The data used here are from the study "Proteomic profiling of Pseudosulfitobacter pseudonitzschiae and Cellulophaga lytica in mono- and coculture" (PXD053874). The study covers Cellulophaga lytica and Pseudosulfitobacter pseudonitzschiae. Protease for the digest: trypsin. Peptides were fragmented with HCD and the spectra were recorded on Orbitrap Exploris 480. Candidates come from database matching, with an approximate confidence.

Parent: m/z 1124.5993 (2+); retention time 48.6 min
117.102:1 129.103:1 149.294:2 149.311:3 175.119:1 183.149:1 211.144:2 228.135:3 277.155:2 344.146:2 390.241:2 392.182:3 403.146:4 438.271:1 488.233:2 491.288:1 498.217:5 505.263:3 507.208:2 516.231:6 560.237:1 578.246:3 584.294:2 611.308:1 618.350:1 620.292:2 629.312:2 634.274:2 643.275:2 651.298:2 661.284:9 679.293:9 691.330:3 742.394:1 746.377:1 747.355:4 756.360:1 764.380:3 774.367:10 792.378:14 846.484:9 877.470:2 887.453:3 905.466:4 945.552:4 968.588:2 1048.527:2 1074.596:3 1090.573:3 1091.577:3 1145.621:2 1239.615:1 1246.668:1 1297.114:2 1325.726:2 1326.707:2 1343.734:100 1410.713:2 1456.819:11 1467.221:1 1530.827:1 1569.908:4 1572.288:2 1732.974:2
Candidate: TADDLYLIPTAEVPVTNIFR (0.99)
Modified residues: none | Chemical formula: C103H162N24O32 | Calculated mass: 2247.1787 Da | Precursor mass error: +2.4 ppm | Bond coverage: 9 of 19 | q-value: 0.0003 | Source protein: Serine--tRNA ligase (Celly_1767, F0RBG9) | Organism: Cellulophaga lytica | Measured neutral mass: 2247.184 Da | Residues the ladder does not order: T1-D4, P9-A11, P14-F19
Explained peaks:
117.102 1 n/a
129.103 1 n/a
149.294 2 n/a
149.311 3 n/a
175.119 1 y_1
183.149 1 internal IP-CO
211.144 2 internal IP
228.135 3 internal NI
277.155 2 internal LY
344.146 2 internal DDL
390.241 2 internal LYL
392.182 3 internal DLY
403.146 4 b_4
438.271 1 n/a
488.233 2 a_5
491.288 1 n/a
498.217 5 b_5-H2O
505.263 3 internal DLYL
507.208 2 internal DDLY
516.231 6 b_5
560.237 1 n/a
578.246 3 n/a
584.294 2 n/a
611.308 1 n/a
618.350 1 n/a
620.292 2 n/a
629.312 2 n/a
634.274 2 n/a
643.275 2 n/a
651.298 2 a_6
661.284 9 b_6-H2O
679.293 9 b_6
691.330 3 n/a
742.394 1 n/a
746.377 1 n/a
747.355 4 n/a
756.360 1 n/a
764.380 3 a_7
774.367 10 b_7-H2O
792.378 14 b_7
846.484 9 y_7
877.470 2 a_8
887.453 3 b_8-H2O
905.466 4 b_8
945.552 4 y_8
968.588 2 n/a
1048.527 2 n/a
1074.596 3 y_9
1090.573 3 n/a
1091.577 3 n/a
1145.621 2 n/a
1239.615 1 n/a
1246.668 1 n/a
1297.114 2 n/a
1325.726 2 y_12-H2O
1326.707 2 y_12-NH3
1343.734 100 y_12
1410.713 2 n/a
1456.819 11 y_13
1467.221 1 n/a
1530.827 1 n/a
1569.908 4 y_14
1572.288 2 n/a
1732.974 2 y_15